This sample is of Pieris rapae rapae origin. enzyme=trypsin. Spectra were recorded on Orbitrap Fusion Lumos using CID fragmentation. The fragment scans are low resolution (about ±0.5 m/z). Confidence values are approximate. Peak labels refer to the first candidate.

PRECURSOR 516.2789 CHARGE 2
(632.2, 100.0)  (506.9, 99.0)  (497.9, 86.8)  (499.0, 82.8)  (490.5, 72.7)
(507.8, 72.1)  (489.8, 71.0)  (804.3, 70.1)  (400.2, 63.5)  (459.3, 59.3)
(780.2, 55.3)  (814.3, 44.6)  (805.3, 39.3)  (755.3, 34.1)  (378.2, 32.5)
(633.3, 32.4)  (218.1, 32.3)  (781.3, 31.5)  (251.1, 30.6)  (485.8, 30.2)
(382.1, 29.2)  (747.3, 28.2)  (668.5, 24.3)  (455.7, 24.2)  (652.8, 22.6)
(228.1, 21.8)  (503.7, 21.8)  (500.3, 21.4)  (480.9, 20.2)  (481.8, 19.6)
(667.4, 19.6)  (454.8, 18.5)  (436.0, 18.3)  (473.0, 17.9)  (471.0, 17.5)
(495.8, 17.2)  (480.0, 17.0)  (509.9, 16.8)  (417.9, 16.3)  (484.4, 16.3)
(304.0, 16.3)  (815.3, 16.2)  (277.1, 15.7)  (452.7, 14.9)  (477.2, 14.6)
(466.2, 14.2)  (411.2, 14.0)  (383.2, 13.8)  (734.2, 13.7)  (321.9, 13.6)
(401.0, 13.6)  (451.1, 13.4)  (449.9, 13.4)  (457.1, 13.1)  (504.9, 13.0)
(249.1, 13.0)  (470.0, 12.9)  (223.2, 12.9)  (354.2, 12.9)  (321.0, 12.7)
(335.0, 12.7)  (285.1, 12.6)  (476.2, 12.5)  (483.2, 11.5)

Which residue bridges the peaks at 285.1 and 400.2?
The observed gap, 115.1, agrees with the residue mass of aspartate (D), 115.0.

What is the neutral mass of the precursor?
First m/z − 1.00728, then × 2: 1030.543 Da.

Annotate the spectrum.
* 218.1 = y2 +AK
* 632.2 = y6
* 747.3 = y7 +D
* 804.3 = y8 +G
* 459.3 = y9(2+) +L
* 228.1 = b3 +GGL
* 285.1 = b4 +G
* 400.2 = b5 +D
* 814.3 = b9
* 382.1 = b5-18
* 506.9 = precursor-18(2+)
* 401.0 = b5+i
* 633.3 = y6+i
* 805.3 = y8+i
* 815.3 = b9+i

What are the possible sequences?
GGLGDPVAFAK
Match probability: 99%

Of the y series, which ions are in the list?
y2, y6, y7, y8 and y9.

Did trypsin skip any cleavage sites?
The peptide contains none.

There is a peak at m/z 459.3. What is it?
For m/z 459.3, the assignment is y9(2+): the last 9 residues (LGDPVAFAK), charge 2+.

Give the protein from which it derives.
ADP/ATP translocase (PIBRA_LOCUS10692, A0A9P0TW21, Pieris brassicae), residues 5 to 15 (not unique: other genes encoding it, 1).